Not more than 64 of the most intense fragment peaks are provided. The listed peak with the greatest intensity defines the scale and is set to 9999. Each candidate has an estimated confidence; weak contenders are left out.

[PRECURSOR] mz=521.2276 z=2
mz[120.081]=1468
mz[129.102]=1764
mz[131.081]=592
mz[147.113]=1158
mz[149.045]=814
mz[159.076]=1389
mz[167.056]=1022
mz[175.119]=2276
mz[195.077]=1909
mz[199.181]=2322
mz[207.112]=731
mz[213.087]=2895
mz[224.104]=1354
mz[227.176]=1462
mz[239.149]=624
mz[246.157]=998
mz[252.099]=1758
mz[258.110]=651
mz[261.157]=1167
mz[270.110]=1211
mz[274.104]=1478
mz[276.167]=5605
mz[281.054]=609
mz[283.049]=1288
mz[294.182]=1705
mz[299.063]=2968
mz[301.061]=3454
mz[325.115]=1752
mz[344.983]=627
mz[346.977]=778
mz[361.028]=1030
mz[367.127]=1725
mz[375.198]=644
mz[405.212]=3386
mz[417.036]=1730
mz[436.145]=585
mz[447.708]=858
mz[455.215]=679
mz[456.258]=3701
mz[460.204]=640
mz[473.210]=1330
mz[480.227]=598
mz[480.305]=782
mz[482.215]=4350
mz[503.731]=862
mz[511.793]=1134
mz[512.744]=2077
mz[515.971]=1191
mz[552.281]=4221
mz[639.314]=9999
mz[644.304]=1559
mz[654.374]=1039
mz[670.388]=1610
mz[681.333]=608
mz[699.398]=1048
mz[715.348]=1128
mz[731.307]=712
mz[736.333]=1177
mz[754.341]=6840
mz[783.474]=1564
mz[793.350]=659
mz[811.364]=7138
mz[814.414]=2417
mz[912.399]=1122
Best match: (ac)-STGDSFETR, probability 0.99
Modifications: acetylation on the N-terminus | Molecular formula: C42H64N12O19 | Precursor error: -0.4 ppm | Bond coverage: 7 of 8 | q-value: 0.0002 | From protein: Rho-associated protein kinase 1 (ROCK1, Q13464) | Protein positions: 2-10 | Order taken from the database: S1-T2
Interpreted peaks: 639.314 y5 | 811.364 y7 | 754.341 y6 | 276.167 y2 | 552.281 y4 | 405.212 y3 | 213.087 b2-H2O | 175.119 y1 | 274.104 int TGD | 120.081 immonium F | 159.076 int TG | 270.110 b3-H2O | 736.333 y6-H2O | 447.708 y8-H2O++ | 793.350 y7-H2O | 131.081 int TG-CO

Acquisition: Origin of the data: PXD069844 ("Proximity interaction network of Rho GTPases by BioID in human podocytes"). Taxon: Homo sapiens. Conditions of this sample: material: immortalized podocytes, streptavidin pulldown; treatment: BioID bait Rac1; genotype: nucleotide-free mutant. The peptides result from digestion with trypsin. Instrument | Orbitrap Fusion.